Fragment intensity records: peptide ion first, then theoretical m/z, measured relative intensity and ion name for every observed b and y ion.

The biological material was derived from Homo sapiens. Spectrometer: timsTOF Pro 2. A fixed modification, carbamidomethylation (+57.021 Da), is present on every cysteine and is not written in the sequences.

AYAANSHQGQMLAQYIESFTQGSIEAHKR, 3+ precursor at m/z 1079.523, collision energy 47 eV
511.31	924	y4
578.26	932	b6
680.85	833	y12(2+)
753.44	774	y6
817.87	275	b15(2+)
840.47	649	y7
843.37	208	b8
897.49	791	y8
900.40	83	b9
1039.54	941	y18(2+)
1055.99	741	b19(2+)
1126.60	83	y10
1272.58	92	b12
1330.16	999	y23(2+)
1602.82	807	y14

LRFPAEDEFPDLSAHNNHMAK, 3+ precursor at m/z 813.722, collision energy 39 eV
218.15	960	y2
486.25	215	y4
505.24	745	y9(2+)
514.31	542	b4
561.78	220	y10(2+)
600.29	379	y5
659.31	142	b11(2+)
667.82	999	y12(2+)
714.34	517	y6
714.39	207	b6
741.35	758	y13(2+)
805.87	762	y14(2+)
829.42	90	b7
851.39	599	y7
922.43	396	y8
958.46	220	b8
963.43	237	y17(2+)
977.46	224	b17(2+)
1009.46	168	y9
1011.95	616	y18(2+)
1122.55	607	y10
1147.03	521	b20(2+)
1202.58	306	b10
1317.61	280	b11
1334.63	331	y12

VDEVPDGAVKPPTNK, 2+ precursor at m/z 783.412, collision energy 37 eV
344.15	999	b3
443.21	645	b4
459.26	476	y4
556.31	655	y5
655.29	358	b6
684.40	264	y6
712.31	462	b7
783.35	320	b8
783.47	382	y7
854.51	519	y8
882.42	47	b9
911.53	42	y9
1010.52	264	b10
1123.61	269	y11
1222.68	349	y12
1419.71	292	b14